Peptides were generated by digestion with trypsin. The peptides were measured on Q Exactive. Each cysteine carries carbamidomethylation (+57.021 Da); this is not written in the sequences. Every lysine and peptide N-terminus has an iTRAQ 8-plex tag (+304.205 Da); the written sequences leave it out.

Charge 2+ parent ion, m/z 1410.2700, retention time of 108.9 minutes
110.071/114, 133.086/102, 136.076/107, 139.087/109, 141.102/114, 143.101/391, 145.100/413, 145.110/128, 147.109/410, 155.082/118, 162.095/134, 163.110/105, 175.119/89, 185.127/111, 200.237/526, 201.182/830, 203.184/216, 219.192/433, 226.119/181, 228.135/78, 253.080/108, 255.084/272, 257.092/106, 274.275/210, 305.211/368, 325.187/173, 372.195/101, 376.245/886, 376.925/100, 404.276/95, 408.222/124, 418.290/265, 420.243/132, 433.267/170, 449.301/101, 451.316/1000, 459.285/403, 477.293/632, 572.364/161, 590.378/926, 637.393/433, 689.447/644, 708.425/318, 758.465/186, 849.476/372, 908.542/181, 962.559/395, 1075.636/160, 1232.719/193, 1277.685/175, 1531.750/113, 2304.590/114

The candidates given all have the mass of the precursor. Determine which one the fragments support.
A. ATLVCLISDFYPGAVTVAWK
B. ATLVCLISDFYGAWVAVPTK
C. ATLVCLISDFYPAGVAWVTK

Chosen: A (ATLVCLISDFYPGAVTVAWK). Matches (b and y ions) = 13 for A, 10 for B and 11 for C.

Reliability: 90%
Labelled peaks: {"imm. Y": 136.076, "int. GAV": 228.135, "whole tag": 305.211, "int. PGAV": 325.187, "b1": 376.245, "a2": 449.301, "y1": 451.316, "b2-H2O": 459.285, "b2": 477.293, "b3-H2O": 572.364, "b3": 590.378, "y2": 637.393, "b4": 689.447, "y3": 708.425, "b5": 849.476, "y5": 908.542, "b6": 962.559, "b7": 1075.636, "y9": 1232.719, "b9": 1277.685}